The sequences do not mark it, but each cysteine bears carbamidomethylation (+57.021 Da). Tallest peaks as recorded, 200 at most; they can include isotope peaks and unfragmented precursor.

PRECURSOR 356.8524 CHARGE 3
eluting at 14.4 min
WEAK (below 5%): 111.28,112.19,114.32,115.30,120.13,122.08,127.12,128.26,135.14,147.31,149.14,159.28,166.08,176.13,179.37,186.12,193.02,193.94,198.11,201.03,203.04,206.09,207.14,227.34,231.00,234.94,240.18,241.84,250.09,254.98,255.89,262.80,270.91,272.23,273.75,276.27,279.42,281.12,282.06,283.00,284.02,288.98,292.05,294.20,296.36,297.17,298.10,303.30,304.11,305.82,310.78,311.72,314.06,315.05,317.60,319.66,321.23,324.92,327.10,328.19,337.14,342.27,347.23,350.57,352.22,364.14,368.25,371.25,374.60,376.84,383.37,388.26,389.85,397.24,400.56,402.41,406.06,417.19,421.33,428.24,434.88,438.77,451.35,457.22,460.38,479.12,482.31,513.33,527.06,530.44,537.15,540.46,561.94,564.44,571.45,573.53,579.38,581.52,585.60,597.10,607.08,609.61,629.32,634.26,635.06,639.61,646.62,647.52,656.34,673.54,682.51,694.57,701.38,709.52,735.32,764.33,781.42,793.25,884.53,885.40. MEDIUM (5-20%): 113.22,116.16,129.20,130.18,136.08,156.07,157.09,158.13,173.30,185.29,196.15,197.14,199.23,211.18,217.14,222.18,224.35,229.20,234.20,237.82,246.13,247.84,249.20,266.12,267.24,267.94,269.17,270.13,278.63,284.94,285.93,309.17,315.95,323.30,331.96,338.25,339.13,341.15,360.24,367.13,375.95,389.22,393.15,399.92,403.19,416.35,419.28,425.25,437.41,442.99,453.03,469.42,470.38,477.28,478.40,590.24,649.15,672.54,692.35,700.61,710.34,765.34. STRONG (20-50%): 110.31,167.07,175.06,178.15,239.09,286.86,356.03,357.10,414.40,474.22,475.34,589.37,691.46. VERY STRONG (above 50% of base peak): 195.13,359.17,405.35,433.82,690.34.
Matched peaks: 175.06 y1+ +R | 246.13 y2+ +A | 359.17 y3+ +L | 474.22 y4+ +D | 237.82 y4++ | 589.37 y5+ +D | 690.34 y6+ +T | 414.40 y7++ +H | 442.99 y8++ +G | 478.40 y9++ +A | 710.34 b7+ | 405.35 y7-H2O++ | 433.82 y8-H2O++ | 167.07 b2-H2O+ | 403.19 b8-H2O++ | 157.09 a2+ or y1-H2O+ | 360.24 y3+ M+1 | 590.24 y5+ M+1 | 691.46 y6+ M+1
Putative peptide: LAGHTDDLAR (firm)
PTMs: none; Theoretical neutral mass: 1067.5360 Da; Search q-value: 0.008; Measured neutral mass: 1067.535 Da; Order not fixed by the main ion series: none

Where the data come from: This one is from Methylorubrum extorquens PA1. The sample: strain: PA1; material: bacterial cells. The protease used was trypsin. Fragmentation by HCD; spectra measured on Orbitrap Fusion. The fragment scans are low resolution (about ±0.5 m/z).